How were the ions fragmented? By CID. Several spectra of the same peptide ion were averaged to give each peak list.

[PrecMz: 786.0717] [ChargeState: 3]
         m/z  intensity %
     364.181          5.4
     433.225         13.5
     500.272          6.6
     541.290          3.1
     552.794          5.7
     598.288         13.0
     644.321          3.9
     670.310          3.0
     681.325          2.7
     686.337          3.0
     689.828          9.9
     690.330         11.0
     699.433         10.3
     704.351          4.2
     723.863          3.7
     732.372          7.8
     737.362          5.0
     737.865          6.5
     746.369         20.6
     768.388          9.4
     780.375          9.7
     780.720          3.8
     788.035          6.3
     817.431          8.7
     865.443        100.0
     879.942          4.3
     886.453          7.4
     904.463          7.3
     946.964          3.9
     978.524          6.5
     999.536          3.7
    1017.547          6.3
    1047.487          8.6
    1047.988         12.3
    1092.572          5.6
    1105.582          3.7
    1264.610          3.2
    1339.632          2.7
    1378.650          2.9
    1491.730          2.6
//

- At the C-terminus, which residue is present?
  F (phenylalanine).

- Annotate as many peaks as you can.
  364.181 is y3, 598.288 is y5, 768.388 is y7, 865.443 is y8, 433.225 is y8^2, 978.524 is y9, 1092.572 is y10, 1339.632 is y12, 670.310 is y12^2, 541.290 is b5, 704.351 is b6, 817.431 is b7, 904.463 is b8, 1017.547 is b9, 552.794 is b10^2, 1264.610 is b11, 1378.650 is b12, 689.828 is b12^2, 1491.730 is b13, 746.369 is b13^2, 879.942 is b16^2, 686.337 is b6-H2O, 886.453 is b8-H2O, 999.536 is b9-H2O, 500.272 is b9-H2O^2, 737.362 is b13-H2O^2, 690.330 is b12^2 iso1, 737.865 is b13-H2O^2 iso1

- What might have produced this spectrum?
  - ESKPVYLSISC[Carbamidomethyl]NLPGLPHPTF | 99%

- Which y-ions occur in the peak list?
  y3, y5, y7, y8, y9, y10 and y12.